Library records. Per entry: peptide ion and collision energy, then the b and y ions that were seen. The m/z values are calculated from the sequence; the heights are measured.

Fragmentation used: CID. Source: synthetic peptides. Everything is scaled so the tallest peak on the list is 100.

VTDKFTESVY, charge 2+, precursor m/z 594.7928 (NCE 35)
182.081 23 = y1 | 201.123 4 = b2 | 281.150 7 = y2 | 316.150 1 = b3 | 346.684 1 = b6^2+ |
368.182 7 = y3 | 411.206 1 = b7^2+ | 444.245 9 = b4 | 454.722 10 = b8^2+ | 497.224 8 = y4 |
504.256 53 = b9^2+ | 545.259 1 = y9^2+ | 692.361 13 = b6 | 745.340 4 = y6 | 821.404 20 = b7 |
873.435 2 = y7 | 908.436 24 = b8 | 988.462 11 = y8 | 1007.504 100 = b9 | 1089.510 1 = y9

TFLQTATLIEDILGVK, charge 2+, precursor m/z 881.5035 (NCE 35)
303.203 15 = y3 | 362.207 24 = b3 | 416.287 34 = y4 | 490.266 10 = b4 | 529.371 18 = y5 |
591.314 4 = b5 | 644.398 90 = y6 | 662.351 22 = b6 | 757.445 36 = y14^2+ | 763.398 22 = b7 |
773.440 100 = y7 | 830.980 10 = y15^2+ | 886.524 26 = y8 | 989.567 32 = b9 | 999.608 68 = y9 |
1100.656 79 = y10 | 1118.609 12 = b10 | 1171.693 56 = y11 | 1233.636 6 = b11 | 1272.741 85 = y12 |
1346.720 18 = b12 | 1400.800 12 = y13 | 1459.804 38 = b13 | 1513.884 6 = y14 | 1516.826 10 = b14 |
1615.894 26 = b15

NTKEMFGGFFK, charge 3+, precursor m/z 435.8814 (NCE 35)
147.113 3 = y1 | 216.098 7 = b2 | 221.128 2 = y3^2+ | 237.121 2 = b4^2+ | 249.639 4 = y4^2+ |
278.150 22 = y5^2+ | 294.181 7 = y2 | 302.642 3 = b5^2+ | 344.193 5 = b3 | 351.684 32 = y6^2+ |
376.176 27 = b6^2+ | 404.687 12 = b7^2+ | 417.204 39 = y7^2+ | 441.250 6 = y3 | 473.235 7 = b4 |
481.726 1 = y8^2+ | 498.271 23 = y4 | 545.773 44 = y9^2+ | 555.293 100 = y5 | 580.266 6 = b10^2+ |
596.297 22 = y10^2+ | 604.276 26 = b5 | 702.361 16 = y6 | 751.344 5 = b6 | 808.366 1 = b7 |
833.401 1 = y7 | 962.444 1 = y8 | 1012.456 1 = b9